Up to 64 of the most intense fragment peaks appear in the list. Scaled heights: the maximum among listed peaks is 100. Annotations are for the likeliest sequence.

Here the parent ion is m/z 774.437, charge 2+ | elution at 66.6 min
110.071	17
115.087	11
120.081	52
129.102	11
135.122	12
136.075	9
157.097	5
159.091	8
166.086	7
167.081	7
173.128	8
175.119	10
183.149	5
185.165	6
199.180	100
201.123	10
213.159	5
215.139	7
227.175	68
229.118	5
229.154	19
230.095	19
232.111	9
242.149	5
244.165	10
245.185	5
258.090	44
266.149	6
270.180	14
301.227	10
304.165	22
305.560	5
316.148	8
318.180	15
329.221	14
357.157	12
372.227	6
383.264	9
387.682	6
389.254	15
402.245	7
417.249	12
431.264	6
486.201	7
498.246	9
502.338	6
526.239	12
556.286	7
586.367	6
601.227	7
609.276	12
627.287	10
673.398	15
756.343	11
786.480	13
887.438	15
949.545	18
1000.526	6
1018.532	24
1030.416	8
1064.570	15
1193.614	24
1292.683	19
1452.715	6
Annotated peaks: 245.185 [y2 +IL], 1018.532 [y9], 227.175 [b2 +LI], 383.264 [b4 +VG], 1000.526 [y9-H2O], 199.180 [a2], 270.180 [internal-IVG], 304.165 [internal-VGF], 417.249 [internal-IVGF], 526.239 [internal-PAYGH], 627.287 [internal-PAYGHT], 110.071 [H immonium], 120.081 [F immonium], 136.075 [Y immonium]
Candidate peptides: {"LIVGFPAYGHTFIL": 0.60}
Precursor neutral mass: 1546.859 Da

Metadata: Source organism: Mus musculus. Experimental condition: treatment: pulsed SILAC heavy lysine diet. enzyme=trypsin. Dissociation method: HCD.